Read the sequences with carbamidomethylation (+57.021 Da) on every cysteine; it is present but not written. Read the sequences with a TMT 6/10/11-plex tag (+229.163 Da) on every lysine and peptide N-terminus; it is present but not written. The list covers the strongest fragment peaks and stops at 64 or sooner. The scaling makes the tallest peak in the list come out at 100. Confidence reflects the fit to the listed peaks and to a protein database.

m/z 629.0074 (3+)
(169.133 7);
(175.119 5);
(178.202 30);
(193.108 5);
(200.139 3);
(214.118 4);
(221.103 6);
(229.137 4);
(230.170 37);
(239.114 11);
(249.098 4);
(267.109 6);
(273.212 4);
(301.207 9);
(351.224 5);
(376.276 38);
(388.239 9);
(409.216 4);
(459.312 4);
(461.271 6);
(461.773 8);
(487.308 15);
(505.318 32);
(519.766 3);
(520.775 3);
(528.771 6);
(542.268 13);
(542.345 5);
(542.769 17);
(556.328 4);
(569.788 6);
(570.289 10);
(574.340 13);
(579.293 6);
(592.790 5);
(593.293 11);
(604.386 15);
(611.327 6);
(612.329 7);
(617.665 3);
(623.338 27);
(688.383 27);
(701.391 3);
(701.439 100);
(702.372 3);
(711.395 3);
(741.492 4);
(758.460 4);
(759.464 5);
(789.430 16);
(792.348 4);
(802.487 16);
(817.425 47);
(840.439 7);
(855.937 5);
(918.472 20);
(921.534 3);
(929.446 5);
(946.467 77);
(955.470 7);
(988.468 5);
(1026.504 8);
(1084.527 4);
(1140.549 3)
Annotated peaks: 376.276 = y1, 505.318 = y2, 604.386 = y3, 701.439 = y4, 351.224 = y4++, 802.487 = y5, 301.207 = b1, 388.239 = b2, 487.308 = b3, 574.340 = b4, 688.383 = b5, 817.425 = b6, 946.467 = b7, 542.268 = b8++, 592.790 = b9++, 921.534 = y6-H2O, 461.271 = y6-H2O++, 556.328 = b4-H2O, 929.446 = b7-NH3, 273.212 = a1, 459.312 = a3, 789.430 = a6, 918.472 = a7, 623.338 = p-NH3+++, 221.103 = internal HT-H2O, 239.114 = internal HT, 249.098 = internal EH-H2O, 267.109 = internal EH, 230.170 = tag ion, 542.769 = b8++ isotope
Interpretation: ASVSNEEHTPVEK
Posterior probability: 99%
Modifications: only the fixed ones | Chemical formula: C75[13C]8H135N19[15N]2O28 | Explained intensity: 75% | Bond coverage: 12 of 12 | Species: Mus musculus | Observed mass: 1884.000 Da | Order not shown by the fragments: none

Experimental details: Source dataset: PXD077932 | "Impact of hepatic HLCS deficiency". Origin (species): Mus musculus. Experimental condition: run type: fraction series; material: liver; genotype: Hlcs floxed; time: 24 h fasted; tmt mix: eGFP-injected control and iCre-injected Hlcs liver knockout; fraction: 21. The digesting enzyme was trypsin. The mass spectrometer used was Orbitrap Fusion Lumos, with HCD as the fragmentation method.